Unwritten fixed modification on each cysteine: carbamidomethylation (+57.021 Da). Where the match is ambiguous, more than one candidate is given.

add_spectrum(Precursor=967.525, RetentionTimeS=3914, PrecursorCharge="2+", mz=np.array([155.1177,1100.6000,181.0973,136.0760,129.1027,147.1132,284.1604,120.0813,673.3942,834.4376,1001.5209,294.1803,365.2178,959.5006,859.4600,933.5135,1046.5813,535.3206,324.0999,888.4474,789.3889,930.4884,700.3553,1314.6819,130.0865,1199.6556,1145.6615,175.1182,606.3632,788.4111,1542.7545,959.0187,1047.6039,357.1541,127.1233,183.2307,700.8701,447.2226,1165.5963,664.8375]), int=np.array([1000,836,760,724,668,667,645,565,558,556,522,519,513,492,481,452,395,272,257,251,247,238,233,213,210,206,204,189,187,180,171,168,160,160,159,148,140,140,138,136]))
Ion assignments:
* 155.1177 = b1
* 1100.6000 = b10
* 136.0760 = Imm-Y
* 129.1027 = y1-H2O
* 147.1132 = y1
* 284.1604 = b2
* 120.0813 = Imm-F
* 834.4376 = y8
* 1001.5209 = b9
* 294.1803 = y2
* 365.2178 = y3
* 933.5135 = y9
* 1046.5813 = y10
* 535.3206 = y5
* 888.4474 = b8
* 789.3889 = b7
* 700.3553 = b13^2
* 130.0865 = y1-NH3
* 1145.6615 = y11
* 606.3632 = y6
* 959.0187 = p-NH3^2
* 127.1233 = a1
* 447.2226 = b3
* 664.8375 = b12^2
Sequences that fit:
  [Delta:H(2)C(2)]-KEYGGLDVLVNNAGIAFK (prob. 80%)

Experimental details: Material from Homo sapiens was analysed. enzyme=trypsin. Data were collected on Q Exactive HF.